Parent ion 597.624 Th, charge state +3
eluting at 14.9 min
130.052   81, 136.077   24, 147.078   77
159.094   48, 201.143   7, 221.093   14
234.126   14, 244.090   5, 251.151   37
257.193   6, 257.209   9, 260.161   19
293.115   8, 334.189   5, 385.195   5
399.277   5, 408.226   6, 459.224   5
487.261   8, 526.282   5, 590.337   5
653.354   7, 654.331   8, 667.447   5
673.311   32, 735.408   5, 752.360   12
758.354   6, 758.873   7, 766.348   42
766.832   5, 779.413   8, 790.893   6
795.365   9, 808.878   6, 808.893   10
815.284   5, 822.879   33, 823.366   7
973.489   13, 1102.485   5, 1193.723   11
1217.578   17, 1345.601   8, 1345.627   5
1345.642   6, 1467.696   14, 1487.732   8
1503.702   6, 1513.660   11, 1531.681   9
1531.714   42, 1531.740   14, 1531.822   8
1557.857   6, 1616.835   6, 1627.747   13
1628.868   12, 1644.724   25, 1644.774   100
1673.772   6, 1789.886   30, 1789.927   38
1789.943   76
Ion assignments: 147.078 is y1 +Q; 260.161 is y2 +L; 251.151 is b2 +IH; 526.282 is b4 +M(+15.99)K; 654.331 is b5 +Q; 973.489 is b8 +VGY; 1217.578 is b10 +ED; 1345.627 is b11 +Q; 673.311 is b11²⁺; 1531.714 is b12 +W; 766.348 is b12²⁺; 1644.774 is b13 +L; 130.052 is y1-NH3; 334.189 is b3-CH4SO; 735.408 is b6-H2O; 1467.696 is b12-CH4SO; 1513.660 is b12-H2O; 1627.747 is b13-NH3; 1503.702 is a12; 221.093 is int GY; 293.115 is int YE; 136.077 is imm. Y; 159.094 is imm. W
Top hit: IHM(+15.99)KQVGYEDQWLQ (secure, 99%)
Modifications: oxidation on M3
Elemental formula: C80H119N21O24S
Intensity explained: 57%
Backbone bonds with an ion: 8 of 13
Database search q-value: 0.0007
Protein match: Multifunctional procollagen lysine hydroxylase and glycosyltransferase LH3 (PLOD3, O60568)
Position in protein: 612-625

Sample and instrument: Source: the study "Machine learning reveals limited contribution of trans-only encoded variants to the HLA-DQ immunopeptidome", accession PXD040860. Sample organism: Homo sapiens. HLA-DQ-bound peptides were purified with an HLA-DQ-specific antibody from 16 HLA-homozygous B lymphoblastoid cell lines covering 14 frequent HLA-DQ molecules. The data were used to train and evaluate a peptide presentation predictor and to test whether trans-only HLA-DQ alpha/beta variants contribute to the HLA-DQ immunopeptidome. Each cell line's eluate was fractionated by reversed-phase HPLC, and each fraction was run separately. Peptides analyzed as is, no protease digest. The mass spectrometer used for acquisition was TripleTOF 5600.